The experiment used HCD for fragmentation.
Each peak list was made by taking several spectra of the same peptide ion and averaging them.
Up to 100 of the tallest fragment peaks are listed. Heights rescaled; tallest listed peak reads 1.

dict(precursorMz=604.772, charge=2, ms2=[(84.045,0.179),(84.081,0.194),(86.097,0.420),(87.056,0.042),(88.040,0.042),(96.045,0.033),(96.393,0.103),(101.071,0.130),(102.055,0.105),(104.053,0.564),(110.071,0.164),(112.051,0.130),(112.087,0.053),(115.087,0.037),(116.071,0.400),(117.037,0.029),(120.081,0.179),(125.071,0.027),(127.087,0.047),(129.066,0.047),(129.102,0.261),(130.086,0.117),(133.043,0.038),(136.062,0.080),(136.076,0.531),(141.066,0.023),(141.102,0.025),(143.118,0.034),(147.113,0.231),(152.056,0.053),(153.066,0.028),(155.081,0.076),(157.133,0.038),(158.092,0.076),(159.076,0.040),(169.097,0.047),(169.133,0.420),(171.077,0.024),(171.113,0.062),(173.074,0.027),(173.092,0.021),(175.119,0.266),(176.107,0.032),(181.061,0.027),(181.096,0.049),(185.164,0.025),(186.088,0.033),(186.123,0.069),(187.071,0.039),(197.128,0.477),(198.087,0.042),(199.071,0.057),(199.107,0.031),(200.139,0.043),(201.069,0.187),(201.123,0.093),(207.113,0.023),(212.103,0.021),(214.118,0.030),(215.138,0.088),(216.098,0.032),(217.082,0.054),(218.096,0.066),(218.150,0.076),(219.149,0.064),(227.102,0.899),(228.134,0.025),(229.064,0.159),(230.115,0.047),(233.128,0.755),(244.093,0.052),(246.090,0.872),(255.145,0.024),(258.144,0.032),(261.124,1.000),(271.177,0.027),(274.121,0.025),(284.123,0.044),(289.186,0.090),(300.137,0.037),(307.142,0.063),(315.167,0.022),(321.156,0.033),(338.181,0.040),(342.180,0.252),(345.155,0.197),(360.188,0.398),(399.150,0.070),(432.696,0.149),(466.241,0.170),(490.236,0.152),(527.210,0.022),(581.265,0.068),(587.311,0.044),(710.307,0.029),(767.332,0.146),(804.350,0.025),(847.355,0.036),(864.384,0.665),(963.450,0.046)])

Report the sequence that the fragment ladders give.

Converting the precursor at m/z 604.772 (2+) to neutral mass gives 1207.529 Da.

Starting from water plus a proton (19.018), the y series reads from the C-terminus:
y1 175.119: +156.101 = R
y2 338.181: +163.062 = Y
y3 466.241: +128.060 = Q
y4 581.265: +115.024 = D
y5 710.307: +129.042 = E
y6 767.332: +57.025 = G
y7 864.384: +97.052 = P
y8 963.450: +99.066 = V
End of the y ladder to MH+: 245.09 = a gap that may be M + N (this step gives no order)

Start at 1.007 (a proton) and follow the b series from the N-terminus:
b2 246.090: +245.083 = a gap that may be M + N (this step gives no order)
b3 345.155: +99.065 = V

Putting the steps together: [gap 245.083]VPGEDQYR. This is not a full sequence.

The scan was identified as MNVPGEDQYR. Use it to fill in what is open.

- MN: calculated 245.083, observed 245.083
Its calculated mass is 1207.529 Da, and the precursor gives 1207.529.

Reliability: very high
Labelled peaks:
- y(1)+, 175.119
- y(2)+, 338.181
- y(3)+, 466.241
- y(4)+, 581.265
- y(5)+, 710.307
- y(6)+, 767.332
- y(7)+, 864.384
- y(7)++, 432.696
- y(8)+, 963.450
- b(2)+, 246.090
- b(3)+, 345.155
- y(1)-NH3+, 158.092
- y(2)-NH3+, 321.156
- y(7)-NH3+, 847.355
- b(2)-NH3+, 229.064
- a(2)+, 218.096
- int PGE, 284.123
- int PGED, 399.150
- int PGEDQ, 527.210
- Imm-E-H2O, 84.045
- Imm-N, 87.056
- Imm-D, 88.040
- Imm-Q, 101.071
- Imm-E, 102.055
- Imm-M, 104.053
- Imm-R-NH3, 112.087
- Imm-Y, 136.076